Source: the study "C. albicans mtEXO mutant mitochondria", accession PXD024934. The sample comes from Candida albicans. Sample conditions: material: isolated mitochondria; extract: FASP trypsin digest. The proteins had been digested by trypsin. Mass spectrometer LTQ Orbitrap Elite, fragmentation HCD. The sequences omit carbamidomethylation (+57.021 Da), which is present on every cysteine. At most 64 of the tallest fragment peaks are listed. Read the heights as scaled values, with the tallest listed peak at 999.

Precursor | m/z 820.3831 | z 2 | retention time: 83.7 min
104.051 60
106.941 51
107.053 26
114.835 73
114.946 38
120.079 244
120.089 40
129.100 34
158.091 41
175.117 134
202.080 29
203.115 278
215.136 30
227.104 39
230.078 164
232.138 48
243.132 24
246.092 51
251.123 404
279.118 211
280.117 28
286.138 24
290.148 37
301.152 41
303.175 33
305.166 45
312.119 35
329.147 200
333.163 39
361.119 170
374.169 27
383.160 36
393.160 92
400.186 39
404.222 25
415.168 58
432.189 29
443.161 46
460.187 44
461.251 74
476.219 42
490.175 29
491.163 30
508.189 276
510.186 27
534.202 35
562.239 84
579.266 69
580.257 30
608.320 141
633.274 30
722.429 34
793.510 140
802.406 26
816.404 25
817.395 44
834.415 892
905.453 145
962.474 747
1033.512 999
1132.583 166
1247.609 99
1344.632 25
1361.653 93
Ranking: {"FMNDVAGAPEFGTAGR": 0.99}
Elemental formula: C71H106N20O23S
Calculated monoisotopic mass: 1638.7460 Da
Matched intensity: 78%
Backbone bonds with an ion: 13 of 15
Protein match: NADH-ubiquinone oxidoreductase 78 kDa subunit, mitochondrial (CAALFM_CR10140WA, A0A1D8PU51)
Location: 181-196
Organism: Candida albicans
Precursor neutral mass: 1638.752 Da
Stretches of unproven order: F1-M2, P9-E10
Explained peaks:
Imm-M	104.05
Imm-F	120.08
y1-NH3	158.09
y1	175.12
internal PE	227.10
internal ND	230.08
y2	232.14
internal MN	246.09
a2	251.12
b2	279.12
y3	303.18
internal NDV	329.15
internal MND	361.12
b3	393.16
internal NDVA	400.19
y4	404.22
internal MNDV	460.19
y5	461.25
b4-H2O	490.18
b4-NH3	491.16
b4	508.19
y6	608.32
y8-H2O	816.40
y8-NH3	817.40
y8	834.42
y9	905.45
y10	962.47
y11	1033.51
y12	1132.58
y13	1247.61
y14-NH3	1344.63
y14	1361.65